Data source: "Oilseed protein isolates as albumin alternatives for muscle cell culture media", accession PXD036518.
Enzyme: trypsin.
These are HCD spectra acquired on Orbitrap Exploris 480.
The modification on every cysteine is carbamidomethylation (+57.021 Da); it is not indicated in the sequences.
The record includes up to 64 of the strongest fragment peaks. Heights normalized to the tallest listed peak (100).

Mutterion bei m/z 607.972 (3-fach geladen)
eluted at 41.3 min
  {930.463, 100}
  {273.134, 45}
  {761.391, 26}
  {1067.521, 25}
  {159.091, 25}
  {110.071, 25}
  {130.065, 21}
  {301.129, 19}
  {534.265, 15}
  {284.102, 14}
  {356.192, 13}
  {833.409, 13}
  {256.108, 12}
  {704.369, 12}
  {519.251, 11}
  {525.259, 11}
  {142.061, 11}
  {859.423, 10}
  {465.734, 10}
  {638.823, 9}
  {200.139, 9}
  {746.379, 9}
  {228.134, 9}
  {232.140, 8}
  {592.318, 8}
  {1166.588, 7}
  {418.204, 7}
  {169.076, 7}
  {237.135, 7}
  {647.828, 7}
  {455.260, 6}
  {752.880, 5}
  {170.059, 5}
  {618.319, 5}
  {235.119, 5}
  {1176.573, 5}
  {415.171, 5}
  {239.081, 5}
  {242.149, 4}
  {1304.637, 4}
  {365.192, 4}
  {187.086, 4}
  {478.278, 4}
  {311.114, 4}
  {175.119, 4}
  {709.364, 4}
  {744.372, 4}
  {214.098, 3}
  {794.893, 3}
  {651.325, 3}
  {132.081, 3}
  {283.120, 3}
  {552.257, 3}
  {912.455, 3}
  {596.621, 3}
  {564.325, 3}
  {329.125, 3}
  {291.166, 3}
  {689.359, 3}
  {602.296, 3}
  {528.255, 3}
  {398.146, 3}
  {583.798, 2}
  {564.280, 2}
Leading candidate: NWNIQVHPSGAVTGEGR
Confidence: 98%
Mods: none | Elemental formula: C78H120N26O25 | Calculated monoisotopic mass: 1820.8918 Da | Explained intensity: 79% | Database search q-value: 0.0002 | Protein's organism: Brassica napus | Measured neutral mass: 1820.894 Da | Residues the ladder does not order: N1-W2, G14-E15
Annotated peaks: immonium H (110.071); immonium W (159.091); y1 (175.119); internal-NI-CO (200.139); internal-NI (228.134); y2 (232.140); internal-HP (235.119); internal-VH (237.135); internal-IQ (242.149); a2 (273.134); b2-H2O (283.120); b2-NH3 (284.102); b2 (301.129); internal-NIQ (356.192); internal-QVH (365.192); b3-NH3 (398.146); b3 (415.171); y4 (418.204); internal-NIQV (455.260); y10 2+ (465.734); internal-IQVH (478.278); y5 (519.251); y11-H2O 2+ (525.259); b4 (528.255); y11 2+ (534.265); y12 2+ (583.798); parent-NH3 3+ (602.296); y6 (618.319); y13-H2O 2+ (638.823); y13 2+ (647.828); y7 (689.359); y14 2+ (704.369); y8 (746.379); y15-NH3 2+ (752.880); y15 2+ (761.391); y9 (833.409); y10-H2O (912.455); y10 (930.463); y11 (1067.521); y12 (1166.588)